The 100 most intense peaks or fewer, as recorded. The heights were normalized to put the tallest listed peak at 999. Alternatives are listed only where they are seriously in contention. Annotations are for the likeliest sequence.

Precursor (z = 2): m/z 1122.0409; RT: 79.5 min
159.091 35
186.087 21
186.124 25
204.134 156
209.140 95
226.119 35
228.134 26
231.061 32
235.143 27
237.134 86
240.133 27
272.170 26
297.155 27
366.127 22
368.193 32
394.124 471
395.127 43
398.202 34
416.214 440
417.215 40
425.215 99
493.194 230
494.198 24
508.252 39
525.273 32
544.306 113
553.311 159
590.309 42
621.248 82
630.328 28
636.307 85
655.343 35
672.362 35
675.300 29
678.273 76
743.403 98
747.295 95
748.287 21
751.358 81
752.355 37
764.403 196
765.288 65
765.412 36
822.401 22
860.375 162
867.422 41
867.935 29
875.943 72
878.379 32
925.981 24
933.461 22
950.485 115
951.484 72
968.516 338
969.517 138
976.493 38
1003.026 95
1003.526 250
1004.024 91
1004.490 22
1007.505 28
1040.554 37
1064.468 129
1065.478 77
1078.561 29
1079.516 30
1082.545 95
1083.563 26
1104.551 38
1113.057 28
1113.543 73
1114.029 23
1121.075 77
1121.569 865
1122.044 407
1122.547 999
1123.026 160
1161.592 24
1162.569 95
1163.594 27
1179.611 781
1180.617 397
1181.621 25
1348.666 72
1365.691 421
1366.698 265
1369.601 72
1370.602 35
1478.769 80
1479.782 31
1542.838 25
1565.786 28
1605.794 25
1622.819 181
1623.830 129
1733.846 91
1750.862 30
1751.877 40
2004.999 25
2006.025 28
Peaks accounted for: 204.134 = y2, 416.214 = y4, 544.306 = y5, 672.362 = y6, 743.403 = y7, 968.516 = y9, 1082.545 = y10, 1179.611 = y11, 590.309 = y11^2, 1365.691 = y12, 1478.769 = y13, 1565.786 = y14, 1622.819 = y15, 1750.862 = y16, 875.943 = y16^2, 231.061 = b2, 394.124 = b3, 493.194 = b4, 621.248 = b5, 678.273 = b6, 878.379 = b8, 1064.468 = b9, 186.124 = y2-H2O, 398.202 = y4-H2O, 655.343 = y6-NH3, 1161.592 = y11-H2O, 1162.569 = y11-NH3, 1348.666 = y12-NH3, 1605.794 = y15-NH3, 1733.846 = y16-NH3, 867.422 = y16-NH3^2, 747.295 = b7-H2O, 748.287 = b7-NH3, 860.375 = b8-H2O, 366.127 = a3, 1113.543 = p-NH3^2, 1122.044 = p^2, 186.087 = int QG, 226.119 = int PQ, 228.134 = int VQ, 297.155 = int PQA, 425.215 = int PQAQ, 508.252 = int PNPQA, 553.311 = int PQAQK, 636.307 = int PNPQAQ, 159.091 = immonium W, 395.127 = b3+i, 417.215 = y4+i, 494.198 = b4+i, 969.517 = y9+i, 1065.478 = b9+i, 1122.547 = p^2+i, 1180.617 = y11+i, 1181.621 = y11+2i, 1366.698 = y12+i, 1479.782 = y13+i, 1623.830 = y15+i, 1751.877 = y16+i
Best hit: DDYVQGSIWPNPQAQKPDGK
Assignment confidence: 0.99
Elemental formula: C99H147N27O33
Calculated mass: 2242.0655 Da
Precursor error: +0.8 ppm
Bond coverage: 15 of 19
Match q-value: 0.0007
Source protein: Beta-hexosaminidase (NEMVEDRAFT_v1g237718, A7RET7)
Position in protein: 43-62
Taxon: Nematostella vectensis
Precursor neutral mass: 2242.067 Da
Stretches of unproven order: P12-Q13, P17-D18, G19-K20

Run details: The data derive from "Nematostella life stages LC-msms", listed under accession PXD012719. Material from Nematostella vectensis was analysed. Protease: trypsin. Fragment spectra were generated by HCD and measured on Q Exactive.